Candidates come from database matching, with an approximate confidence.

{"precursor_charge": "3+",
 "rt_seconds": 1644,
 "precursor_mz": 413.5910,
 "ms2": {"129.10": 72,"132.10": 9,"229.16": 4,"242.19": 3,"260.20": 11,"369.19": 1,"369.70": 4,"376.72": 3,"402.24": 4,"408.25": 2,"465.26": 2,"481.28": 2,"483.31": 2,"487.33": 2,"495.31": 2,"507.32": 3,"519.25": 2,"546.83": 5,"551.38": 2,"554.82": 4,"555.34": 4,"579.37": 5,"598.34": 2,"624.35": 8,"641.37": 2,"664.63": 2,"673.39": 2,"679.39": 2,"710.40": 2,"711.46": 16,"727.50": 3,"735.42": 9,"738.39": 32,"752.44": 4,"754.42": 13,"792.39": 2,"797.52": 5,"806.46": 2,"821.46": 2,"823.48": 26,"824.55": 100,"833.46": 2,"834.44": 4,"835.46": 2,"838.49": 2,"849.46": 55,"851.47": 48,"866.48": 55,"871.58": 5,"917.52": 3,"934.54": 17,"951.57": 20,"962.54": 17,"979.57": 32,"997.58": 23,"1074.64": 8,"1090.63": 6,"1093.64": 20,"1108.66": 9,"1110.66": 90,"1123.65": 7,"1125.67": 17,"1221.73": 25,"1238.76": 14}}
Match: KPRLAGENLKL [high]
Modified residues: none
Monoisotopic mass: 1237.7507 Da
Matched intensity: 43%
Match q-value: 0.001
From protein: DDB1- and CUL4-associated factor 12 (DCAF12, Q5T6F0)
Organism: Homo sapiens
Residues whose order the peaks leave open: P2-A5, G6-E7
Assignments:
- 132.10: y(1)+
- 242.19: y(2)-H2O+
- 260.20: y(2)+
- 376.72: b(7)++
- 481.28: b(9)-H2O++
- 487.33: y(4)+
- 495.31: int. PRLAG
- 546.83: y(10)-H2O++
- 624.35: int. PRLAGE
- 673.39: y(6)+
- 735.42: b(7)-NH3+
- 752.44: b(7)+
- 838.49: a(8)+
- 849.46: b(8)-NH3+
- 866.48: b(8)+
- 951.57: a(9)+
- 962.54: b(9)-NH3+
- 979.57: b(9)+
- 1090.63: b(10)-NH3+
- 1093.64: y(10)-NH3+
- 1110.66: y(10)+
- 1238.76: parent+

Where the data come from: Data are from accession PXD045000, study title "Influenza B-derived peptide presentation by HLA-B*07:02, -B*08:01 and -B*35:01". The material is from Homo sapiens. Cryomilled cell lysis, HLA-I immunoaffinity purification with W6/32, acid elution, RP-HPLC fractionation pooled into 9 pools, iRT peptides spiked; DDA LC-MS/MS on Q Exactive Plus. Recorded for this sample: strain: C1R.B*07:02; material: B-lymphoblastoid cells; genotype: transfected with HLA-B*07:02; treatment: uninfected; extract: HLA class I peptides immunopurified with W6/32 antibody; fraction: pool 6. No protease was used to prepare these peptides.